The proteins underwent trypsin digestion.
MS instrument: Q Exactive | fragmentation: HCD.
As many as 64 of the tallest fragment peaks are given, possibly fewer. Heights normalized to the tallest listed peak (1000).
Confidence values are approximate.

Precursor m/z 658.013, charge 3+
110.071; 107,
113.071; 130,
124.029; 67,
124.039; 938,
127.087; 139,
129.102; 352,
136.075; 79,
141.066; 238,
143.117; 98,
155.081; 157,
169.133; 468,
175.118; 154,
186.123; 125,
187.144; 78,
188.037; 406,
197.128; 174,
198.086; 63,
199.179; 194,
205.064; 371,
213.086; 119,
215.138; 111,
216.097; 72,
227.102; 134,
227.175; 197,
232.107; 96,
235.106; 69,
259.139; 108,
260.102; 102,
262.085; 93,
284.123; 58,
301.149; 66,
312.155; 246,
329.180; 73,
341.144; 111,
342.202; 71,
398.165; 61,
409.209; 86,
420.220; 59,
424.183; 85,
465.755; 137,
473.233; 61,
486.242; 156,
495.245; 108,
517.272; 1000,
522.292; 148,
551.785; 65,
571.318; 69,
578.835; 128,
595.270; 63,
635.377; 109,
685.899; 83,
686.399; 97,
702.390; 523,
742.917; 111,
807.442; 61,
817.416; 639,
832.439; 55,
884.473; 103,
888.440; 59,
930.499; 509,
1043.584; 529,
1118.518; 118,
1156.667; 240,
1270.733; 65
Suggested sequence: GM(ox)GPENTLILIDGKPASSR - 0.99
Monoisotopic mass: 1971.0095 Da
Observed mass: 1971.017 Da
Residues whose order the peaks leave open: G1-M2, G13-K14, A16-S18
Marked peaks: 127.087 internal-GP-CO, 141.066 b_2-CH4SO, 155.081 internal-GP, 175.118 y_1, 186.123 internal-GK, 187.144 internal-TL-CO, 197.128 internal-TL-H2O, 198.086 b_3-CH4SO, 199.179 internal-LI-CO, 205.064 b_2, 215.138 internal-TL, 216.097 internal-NT, 227.102 internal-PE, 227.175 internal-LI, 259.139 y_5++, 262.085 b_3, 284.123 internal-GPE, 301.149 internal-DGK, 329.180 internal-NTL, 341.144 internal-PEN, 342.202 internal-LID, 398.165 internal-GPEN, 409.209 y_8++, 420.220 y_4, 424.183 b_5-CH4SO, 465.755 y_9++, 517.272 y_5, 522.292 y_10++, 578.835 y_11++, 635.377 y_12++, 685.899 y_13++, 686.399 y_13++ M+1, 702.390 y_7, 742.917 y_14++, 807.442 y_15++, 817.416 y_8, 884.473 y_17++, 930.499 y_9, 1043.584 y_10, 1156.667 y_11